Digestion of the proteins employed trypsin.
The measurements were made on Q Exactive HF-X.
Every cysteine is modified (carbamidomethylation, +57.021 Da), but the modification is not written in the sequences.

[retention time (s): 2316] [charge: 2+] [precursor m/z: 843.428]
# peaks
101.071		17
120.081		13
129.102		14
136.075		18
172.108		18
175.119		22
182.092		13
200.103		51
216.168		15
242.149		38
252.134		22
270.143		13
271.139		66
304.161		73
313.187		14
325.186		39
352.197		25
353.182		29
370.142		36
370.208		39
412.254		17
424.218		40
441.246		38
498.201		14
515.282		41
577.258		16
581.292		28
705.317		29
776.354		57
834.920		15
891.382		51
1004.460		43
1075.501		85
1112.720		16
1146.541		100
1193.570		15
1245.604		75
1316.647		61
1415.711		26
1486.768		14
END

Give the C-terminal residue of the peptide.
The residue is arginine (R).

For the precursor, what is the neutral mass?
1684.841 Da, the result of (m/z minus 1.00728) times 2.

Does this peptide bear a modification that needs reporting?
No, none.

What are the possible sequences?
QAAVAVAALDAGATGDER
ID confidence: confident, 99%
Also possible: none in contention

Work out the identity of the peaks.
m/z 101.07: a1
m/z 172.11: a2
m/z 175.12: y1
m/z 182.09: b2-H2O
m/z 200.10: b2
m/z 242.15: internal AAV
m/z 271.14: b3
m/z 304.16: y2
m/z 313.19: internal AAVA
m/z 352.20: b4-H2O
m/z 353.18: b4-NH3
m/z 370.21: b4
m/z 424.22: b5-NH3
m/z 441.25: b5
m/z 577.26: y5
m/z 705.32: y7
m/z 776.35: y8
m/z 834.92: p-NH3++
m/z 891.38: y9
m/z 1004.46: y10
m/z 1075.50: y11
m/z 1146.54: y12
m/z 1245.60: y13
m/z 1316.65: y14
m/z 1415.71: y15

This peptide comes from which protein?
Broad-specificity linear acyl-CoA dehydrogenase FadE5 (fadE5, O53666, Mycobacterium tuberculosis), residues 551 to 568.